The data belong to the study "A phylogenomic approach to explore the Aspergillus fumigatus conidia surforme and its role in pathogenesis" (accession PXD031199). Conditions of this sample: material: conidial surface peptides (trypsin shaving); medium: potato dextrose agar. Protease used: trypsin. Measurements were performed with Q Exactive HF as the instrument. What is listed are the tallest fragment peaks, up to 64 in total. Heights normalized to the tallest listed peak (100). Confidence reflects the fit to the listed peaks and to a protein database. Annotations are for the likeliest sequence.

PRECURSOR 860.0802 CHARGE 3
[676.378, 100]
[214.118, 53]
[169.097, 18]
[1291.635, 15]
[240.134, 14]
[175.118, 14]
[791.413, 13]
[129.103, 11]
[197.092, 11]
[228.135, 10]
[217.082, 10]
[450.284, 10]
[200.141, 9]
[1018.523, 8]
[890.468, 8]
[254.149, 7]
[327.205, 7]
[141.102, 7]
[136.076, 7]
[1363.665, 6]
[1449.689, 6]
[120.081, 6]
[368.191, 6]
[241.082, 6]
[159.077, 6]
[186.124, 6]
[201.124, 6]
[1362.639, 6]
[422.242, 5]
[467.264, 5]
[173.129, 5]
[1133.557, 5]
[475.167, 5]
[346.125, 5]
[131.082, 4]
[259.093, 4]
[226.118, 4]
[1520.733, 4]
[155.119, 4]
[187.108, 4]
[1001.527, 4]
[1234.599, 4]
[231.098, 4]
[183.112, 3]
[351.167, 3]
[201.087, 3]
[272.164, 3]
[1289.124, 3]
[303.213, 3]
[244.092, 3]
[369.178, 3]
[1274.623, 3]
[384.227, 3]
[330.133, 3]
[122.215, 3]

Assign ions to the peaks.
y1: 175.12
y2: 303.21
y3: 450.28
y5: 676.38
y6: 791.41
y7: 890.47
y8: 1018.52
y9: 1133.56
y10: 1234.60
y11: 1291.64
y12: 1362.64
y13: 1449.69
y14: 1520.73
b2: 214.12
b3: 327.21
b4: 384.23
y11-NH3: 1274.62
b2-NH3: 197.09
b5-H2O: 467.26
a2: 186.12
internal GT-CO: 131.08
internal GT: 159.08
internal VS-H2O: 169.10
internal TV-CO: 173.13
internal TV-H2O: 183.11
internal VS: 187.11
internal NL-CO: 200.14
internal EA: 201.09
internal TV: 201.12
internal SE: 217.08
internal NL: 228.14
internal EE-CO: 231.10
internal EE-H2O: 241.08
internal DQ: 244.09
internal EE: 259.09
internal SEE: 346.13
internal SEEE: 475.17
immonium F: 120.08

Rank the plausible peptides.
VNLGTVSEEEASAGTDQVDPEFKR (0.99)

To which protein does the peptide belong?
Ankyrin repeat-containing protein P1E11.10 (ALT_8270, A0AAN5YGX9, Aspergillus lentulus), residues 151 to 174 (other genes whose proteins hold it: 2).

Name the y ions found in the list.
y1, y2, y3, y5, y6, y7, y8, y9, y10, y11, y12, y13 and y14.